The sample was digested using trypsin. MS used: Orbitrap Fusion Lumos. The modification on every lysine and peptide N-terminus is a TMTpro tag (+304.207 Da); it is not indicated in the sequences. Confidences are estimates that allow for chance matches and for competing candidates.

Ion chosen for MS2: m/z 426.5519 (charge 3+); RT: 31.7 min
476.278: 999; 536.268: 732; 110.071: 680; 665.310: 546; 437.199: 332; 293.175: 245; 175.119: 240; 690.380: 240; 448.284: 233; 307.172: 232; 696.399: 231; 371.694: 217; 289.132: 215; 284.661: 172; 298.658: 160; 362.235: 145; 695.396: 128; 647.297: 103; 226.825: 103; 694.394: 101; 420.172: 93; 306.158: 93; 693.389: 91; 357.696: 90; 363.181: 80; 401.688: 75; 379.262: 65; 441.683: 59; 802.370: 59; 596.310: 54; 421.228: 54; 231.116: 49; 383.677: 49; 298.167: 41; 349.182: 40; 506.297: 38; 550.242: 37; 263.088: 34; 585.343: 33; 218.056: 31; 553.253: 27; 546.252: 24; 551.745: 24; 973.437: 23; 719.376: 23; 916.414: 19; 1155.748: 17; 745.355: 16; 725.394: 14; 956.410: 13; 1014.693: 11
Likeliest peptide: GNHEVMMR
Est. probability: 99%
Could also be: none close
Mods: only the fixed ones; Formula: C46[13C]7H89N15[15N]2O15S2; Calculated monoisotopic mass: 1276.6341 Da; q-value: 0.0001; Neutral mass: 1276.634 Da
Explained peaks:
175.119  y(1)
306.158  y(2)
437.199  y(3)
536.268  y(4)
665.310  y(5)
802.370  y(6)
401.688  y(6)^2+
916.414  y(7)
362.235  b(1)
476.278  b(2)
307.172  b(3)^2+
371.694  b(4)^2+
421.228  b(5)^2+
289.132  y(2)-17
420.172  y(3)-17
647.297  y(5)-18
596.310  b(3)-17
298.167  b(3)-18^2+
298.658  b(3)-17^2+
363.181  b(4)-17^2+
448.284  a(2)
585.343  a(3)
231.116  int. VM
263.088  int. MM
110.071  H immonium